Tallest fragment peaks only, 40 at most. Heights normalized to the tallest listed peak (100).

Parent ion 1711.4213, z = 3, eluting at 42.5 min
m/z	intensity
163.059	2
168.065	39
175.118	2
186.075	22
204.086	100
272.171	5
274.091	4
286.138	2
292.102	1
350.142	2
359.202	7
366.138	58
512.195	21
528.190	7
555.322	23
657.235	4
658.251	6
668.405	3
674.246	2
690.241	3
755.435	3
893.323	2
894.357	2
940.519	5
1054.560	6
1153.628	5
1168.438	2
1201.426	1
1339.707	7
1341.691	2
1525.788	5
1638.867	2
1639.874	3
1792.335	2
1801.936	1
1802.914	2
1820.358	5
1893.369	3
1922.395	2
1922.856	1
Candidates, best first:
#1 DAVAFTC(+57.02)EPEAQN(+1694.60)TTYLWWVNGQSLPVSPR isolated at M+1 (90%)
Modified residues: carbamidomethylation on C7 and an N-glycan of composition HexNAc3Hex4Fuc1NeuAc1 on N13
Calculated mass: 5130.2221 Da
Cleavages seen: 15 of 29
Observed mass: 5131.242 Da (M+1 peak)
Order not fixed by the main ion series: D1-V3, A4-E8, P9-T15, G22-Q23, P26-V27
Identified fragments:
mz,ion
204.086,HexNAc oxonium
366.138,HexHexNAc oxonium
168.065,HexNAc-2H2O oxonium
555.322,y5
186.075,HexNAc-H2O oxonium
512.195,HexHexNAcFuc oxonium
1339.707,y12
528.190,Hex2HexNAc oxonium
359.202,y3
1054.560,y10
1820.358,Y1^2
940.519,y9
1153.628,y11
272.171,y2
1525.788,y13
274.091,NeuAc-H2O oxonium
657.235,HexHexNAcNeuAc oxonium
668.405,y6
1893.369,Y1+Fuc^2
755.435,y7
1639.874,y14 isotope
1638.867,y14
894.357,b8
286.138,b3
175.118,y1
1801.936,y15
292.102,NeuAc oxonium

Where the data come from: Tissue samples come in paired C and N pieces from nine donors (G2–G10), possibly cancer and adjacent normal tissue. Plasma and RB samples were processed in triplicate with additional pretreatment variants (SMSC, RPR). Digestion was done with trypsin. The technique used to fragment the peptides was HCD.